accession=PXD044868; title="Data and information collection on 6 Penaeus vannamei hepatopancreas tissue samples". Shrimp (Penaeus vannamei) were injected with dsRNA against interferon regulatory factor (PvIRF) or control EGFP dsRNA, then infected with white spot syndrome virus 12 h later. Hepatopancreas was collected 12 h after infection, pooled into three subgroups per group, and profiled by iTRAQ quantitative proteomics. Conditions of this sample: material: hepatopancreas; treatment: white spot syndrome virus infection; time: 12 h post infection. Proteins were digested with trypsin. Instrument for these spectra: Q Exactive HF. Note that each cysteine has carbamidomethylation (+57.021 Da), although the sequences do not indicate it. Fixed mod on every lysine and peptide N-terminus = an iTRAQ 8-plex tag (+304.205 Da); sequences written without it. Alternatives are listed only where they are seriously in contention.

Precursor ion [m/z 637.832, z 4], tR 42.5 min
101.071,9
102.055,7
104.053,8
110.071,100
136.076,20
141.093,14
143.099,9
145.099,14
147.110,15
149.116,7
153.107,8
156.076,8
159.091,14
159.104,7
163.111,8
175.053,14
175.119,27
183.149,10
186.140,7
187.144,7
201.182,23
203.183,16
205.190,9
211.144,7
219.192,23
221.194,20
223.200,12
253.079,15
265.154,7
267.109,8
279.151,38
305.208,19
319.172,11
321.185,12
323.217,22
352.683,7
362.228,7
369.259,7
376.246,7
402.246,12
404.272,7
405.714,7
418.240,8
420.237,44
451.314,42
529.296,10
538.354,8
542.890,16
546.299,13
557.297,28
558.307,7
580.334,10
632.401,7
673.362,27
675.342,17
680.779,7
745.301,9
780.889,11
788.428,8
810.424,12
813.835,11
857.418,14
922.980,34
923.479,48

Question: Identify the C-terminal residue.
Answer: Arginine, R.

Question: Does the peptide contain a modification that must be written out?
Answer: No, nothing to report.

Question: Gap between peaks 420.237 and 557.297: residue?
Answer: The gap amounts to 137.060; the matching residue is histidine (H) at residue mass 137.059.

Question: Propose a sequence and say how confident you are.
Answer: DHFPLDRYPDVTLEQVSGR - 0.99

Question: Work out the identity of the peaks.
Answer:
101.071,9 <imm(Q)>
102.055,7 <imm(E)>
104.053,8 <unknown>
110.071,100 <imm(H)>
136.076,20 <imm(Y)>
141.093,14 <unknown>
143.099,9 <unknown>
145.099,14 <unknown>
147.110,15 <unknown>
149.116,7 <unknown>
153.107,8 <unknown>
156.076,8 <unknown>
159.091,14 <unknown>
159.104,7 <unknown>
163.111,8 <unknown>
175.053,14 <unknown>
175.119,27 <y1>
183.149,10 <unknown>
186.140,7 <unknown>
187.144,7 <unknown>
201.182,23 <unknown>
203.183,16 <unknown>
205.190,9 <unknown>
211.144,7 <unknown>
219.192,23 <unknown>
221.194,20 <unknown>
223.200,12 <unknown>
253.079,15 <unknown>
265.154,7 <unknown>
267.109,8 <unknown>
279.151,38 <b2++>
305.208,19 <unknown>
319.172,11 <y3>
321.185,12 <unknown>
323.217,22 <unknown>
352.683,7 <b3++>
362.228,7 <unknown>
369.259,7 <unknown>
376.246,7 <unknown>
402.246,12 <unknown>
404.272,7 <unknown>
405.714,7 <unknown>
418.240,8 <y4>
420.237,44 <b1>
451.314,42 <unknown>
529.296,10 <a2>
538.354,8 <unknown>
542.890,16 <unknown>
546.299,13 <y5>
557.297,28 <b2>
558.307,7 <unknown>
580.334,10 <unknown>
632.401,7 <unknown>
673.362,27 <unknown>
675.342,17 <y6>
680.779,7 <unknown>
745.301,9 <unknown>
780.889,11 <b10++>
788.428,8 <y7>
810.424,12 <unknown>
813.835,11 <unknown>
857.418,14 <unknown>
922.980,34 <y16++>
923.479,48 <y16++ M+1>